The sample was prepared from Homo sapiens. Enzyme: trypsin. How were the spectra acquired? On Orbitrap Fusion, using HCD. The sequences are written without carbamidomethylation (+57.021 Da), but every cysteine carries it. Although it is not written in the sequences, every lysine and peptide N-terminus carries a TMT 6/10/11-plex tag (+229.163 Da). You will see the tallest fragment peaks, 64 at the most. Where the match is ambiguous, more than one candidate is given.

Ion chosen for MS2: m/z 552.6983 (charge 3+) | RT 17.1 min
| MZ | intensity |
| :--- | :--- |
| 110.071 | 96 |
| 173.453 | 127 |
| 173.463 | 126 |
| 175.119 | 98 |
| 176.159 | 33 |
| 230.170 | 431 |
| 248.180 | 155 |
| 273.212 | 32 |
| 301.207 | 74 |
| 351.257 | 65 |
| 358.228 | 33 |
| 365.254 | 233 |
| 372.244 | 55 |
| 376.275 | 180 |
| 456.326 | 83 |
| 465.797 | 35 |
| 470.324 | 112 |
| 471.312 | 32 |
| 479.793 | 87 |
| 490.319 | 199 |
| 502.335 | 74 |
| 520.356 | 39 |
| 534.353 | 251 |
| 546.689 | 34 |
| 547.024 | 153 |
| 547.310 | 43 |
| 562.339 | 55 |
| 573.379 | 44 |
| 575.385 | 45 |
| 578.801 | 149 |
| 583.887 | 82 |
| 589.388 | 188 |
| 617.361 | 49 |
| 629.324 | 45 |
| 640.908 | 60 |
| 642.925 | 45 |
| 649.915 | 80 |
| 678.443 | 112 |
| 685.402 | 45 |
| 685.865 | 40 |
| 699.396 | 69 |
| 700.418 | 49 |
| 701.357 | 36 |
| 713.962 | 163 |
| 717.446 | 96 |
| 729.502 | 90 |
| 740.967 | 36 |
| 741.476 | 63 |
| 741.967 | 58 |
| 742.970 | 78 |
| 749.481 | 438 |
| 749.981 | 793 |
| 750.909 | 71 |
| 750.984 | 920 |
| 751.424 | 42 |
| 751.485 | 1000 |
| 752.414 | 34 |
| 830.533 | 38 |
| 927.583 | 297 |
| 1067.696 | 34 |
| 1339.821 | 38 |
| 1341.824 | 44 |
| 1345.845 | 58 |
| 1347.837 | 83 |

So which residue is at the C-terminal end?
K, lysine.

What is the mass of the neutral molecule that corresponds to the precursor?
Evaluating 3 × (m/z − 1.00728) gives 1655.073 Da.

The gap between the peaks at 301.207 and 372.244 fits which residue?
Gap: 71.037 | Match: alanine (A) | Residue mass: 71.037

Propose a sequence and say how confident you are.
AAKPLQVNK
Confidence: 99%

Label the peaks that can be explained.
tag ion at 230.170 | a1 at 273.212 | b1 at 301.207 | b3++ at 365.254 | b2 at 372.244 | y1 at 376.275 | b5++ at 470.324 | y2 at 490.319 | b6++ at 534.353 | parent-H2O+++ at 546.689 | parent-NH3+++ at 547.024 | b7++ at 583.887 | y3 at 589.388 | b8++ at 640.908 | y7++ at 642.925 | y8++ at 678.443 | y4-NH3 at 700.418 | y4 at 717.446 | b3 at 729.502 | y5 at 830.533 | y6 at 927.583 | b6 at 1067.696